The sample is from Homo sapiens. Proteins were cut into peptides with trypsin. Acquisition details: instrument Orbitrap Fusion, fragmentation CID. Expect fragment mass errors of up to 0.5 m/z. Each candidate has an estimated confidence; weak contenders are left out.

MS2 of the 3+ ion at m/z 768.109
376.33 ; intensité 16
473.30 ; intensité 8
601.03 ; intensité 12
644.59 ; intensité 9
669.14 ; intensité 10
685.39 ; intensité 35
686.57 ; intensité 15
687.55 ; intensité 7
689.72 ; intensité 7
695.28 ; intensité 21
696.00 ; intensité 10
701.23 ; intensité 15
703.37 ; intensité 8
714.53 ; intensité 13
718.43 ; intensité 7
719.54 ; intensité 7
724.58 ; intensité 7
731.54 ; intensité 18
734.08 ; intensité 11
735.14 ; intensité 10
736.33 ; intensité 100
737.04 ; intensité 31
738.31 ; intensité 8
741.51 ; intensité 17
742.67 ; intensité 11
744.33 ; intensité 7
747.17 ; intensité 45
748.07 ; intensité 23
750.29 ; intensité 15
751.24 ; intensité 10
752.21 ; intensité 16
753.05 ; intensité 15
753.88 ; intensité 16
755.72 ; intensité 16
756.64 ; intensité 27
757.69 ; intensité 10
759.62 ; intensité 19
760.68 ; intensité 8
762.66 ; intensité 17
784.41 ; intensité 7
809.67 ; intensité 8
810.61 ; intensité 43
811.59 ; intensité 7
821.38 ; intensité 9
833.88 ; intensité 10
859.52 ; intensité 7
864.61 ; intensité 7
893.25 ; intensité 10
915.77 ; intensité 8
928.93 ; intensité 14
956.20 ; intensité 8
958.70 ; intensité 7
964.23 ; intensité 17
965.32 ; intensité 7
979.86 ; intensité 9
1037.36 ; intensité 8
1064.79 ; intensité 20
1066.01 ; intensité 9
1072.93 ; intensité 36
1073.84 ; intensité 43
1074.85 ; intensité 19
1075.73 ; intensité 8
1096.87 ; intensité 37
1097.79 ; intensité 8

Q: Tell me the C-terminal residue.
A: Arginine, symbol R.

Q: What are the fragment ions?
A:
  473.30 y4
  737.04 y13^2
  958.70 b4
  601.03 b6^2
  644.59 b7^2
  701.23 b8^2
  979.86 b13^2
  1064.79 b15^2

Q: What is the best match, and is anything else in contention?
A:
#1 (+229.16)-LEK(+229.16)ENQSLQSTIQGLR (confidence 95%)

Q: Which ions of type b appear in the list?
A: b4, b6, b7, b8, b13 and b15.

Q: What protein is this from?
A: Protein Daple (CCDC88C, Q9P219), residues 468 to 483.

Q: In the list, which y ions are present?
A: y4 and y13.